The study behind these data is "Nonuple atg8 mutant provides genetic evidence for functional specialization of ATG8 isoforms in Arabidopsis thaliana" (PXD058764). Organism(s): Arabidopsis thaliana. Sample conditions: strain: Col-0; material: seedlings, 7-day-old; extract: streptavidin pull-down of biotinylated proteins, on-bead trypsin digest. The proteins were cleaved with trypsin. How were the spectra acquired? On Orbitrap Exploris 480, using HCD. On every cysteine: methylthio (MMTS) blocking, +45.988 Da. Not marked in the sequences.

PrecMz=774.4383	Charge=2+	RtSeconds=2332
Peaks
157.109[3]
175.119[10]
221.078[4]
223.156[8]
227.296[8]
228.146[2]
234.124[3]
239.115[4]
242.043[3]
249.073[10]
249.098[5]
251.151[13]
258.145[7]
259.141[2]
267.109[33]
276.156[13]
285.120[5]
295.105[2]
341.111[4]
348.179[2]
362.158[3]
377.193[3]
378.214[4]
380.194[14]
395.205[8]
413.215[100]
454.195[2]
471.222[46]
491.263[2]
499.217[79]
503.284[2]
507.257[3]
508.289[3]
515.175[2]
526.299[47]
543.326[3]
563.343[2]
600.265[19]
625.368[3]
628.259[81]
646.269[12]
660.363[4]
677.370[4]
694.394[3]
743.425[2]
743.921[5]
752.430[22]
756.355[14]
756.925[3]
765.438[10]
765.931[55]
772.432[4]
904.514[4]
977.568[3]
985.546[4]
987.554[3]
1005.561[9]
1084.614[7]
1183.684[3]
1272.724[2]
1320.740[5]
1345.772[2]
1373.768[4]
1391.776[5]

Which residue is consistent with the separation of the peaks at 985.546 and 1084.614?
Observed difference: 99.068. Matching residue: valine (V). Residue mass: 99.068.

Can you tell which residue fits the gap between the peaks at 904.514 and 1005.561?
Spacing 101.047 -> threonine (T), residue mass 101.048.

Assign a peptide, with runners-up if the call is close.
RAHVVNVGATPGLTR - almost certain, 99%

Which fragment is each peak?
{"precursor-NH3²⁺": 765.931, "y_5-NH3": 526.299, "y_1": 175.119, "precursor-H2O²⁺": 765.438, "b_10": 1005.561, "y_11": 1084.614, "y_14": 1391.776, "y_13": 1320.740, "y_8": 772.432, "y_10": 985.546, "b_6-NH3": 660.363, "b_9": 904.514, "b_14": 1373.768, "y_12": 1183.684, "y_1-H2O": 157.109, "y_5": 543.326, "b_10-H2O": 987.554, "a_10": 977.568, "b_13": 1272.724, "b_5": 563.343, "b_3-NH3": 348.179, "b_10²⁺": 503.284, "a_14": 1345.772, "b_2": 228.146, "y_2-NH3": 259.141}

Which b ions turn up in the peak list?
b2, b5, b9, b10, b13 and b14.

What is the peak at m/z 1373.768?
The ion observed at m/z 1373.768 is b_14. It represents the first 14 residues (RAHVVNVGATPGLT), charge 1+.

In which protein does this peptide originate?
Guanine nucleotide-binding protein-like NSN1 (NSN1, Q9M8Z5), residues 275 to 289; it is shared, with other genes numbering 3.

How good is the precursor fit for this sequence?
From the calculated m/z, 774.4419, an error of -4.6 ppm follows.